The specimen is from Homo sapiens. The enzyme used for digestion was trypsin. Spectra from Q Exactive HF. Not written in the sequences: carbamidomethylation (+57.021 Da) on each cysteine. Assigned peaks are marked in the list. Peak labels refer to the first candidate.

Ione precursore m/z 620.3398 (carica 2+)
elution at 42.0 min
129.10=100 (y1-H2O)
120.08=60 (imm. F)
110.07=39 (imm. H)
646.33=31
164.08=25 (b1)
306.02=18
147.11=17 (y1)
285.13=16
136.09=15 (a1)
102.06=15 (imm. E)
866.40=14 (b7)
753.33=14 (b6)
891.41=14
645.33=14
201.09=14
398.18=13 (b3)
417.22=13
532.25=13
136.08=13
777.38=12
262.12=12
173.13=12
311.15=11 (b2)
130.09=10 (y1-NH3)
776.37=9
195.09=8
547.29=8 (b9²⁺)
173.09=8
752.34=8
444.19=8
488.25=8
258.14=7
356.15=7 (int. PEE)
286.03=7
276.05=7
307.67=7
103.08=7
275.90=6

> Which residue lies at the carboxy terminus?
K = lysine.

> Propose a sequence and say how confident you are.
[+26.0157]-HFSPEELKVK
P(correct): 0.85

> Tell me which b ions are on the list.
b1, b2, b3, b6, b7 and b9.

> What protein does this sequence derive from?
Alpha-crystallin B chain (CRYAB, P02511), residues 83 to 92.

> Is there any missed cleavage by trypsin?
Missed sites: 1, after K8.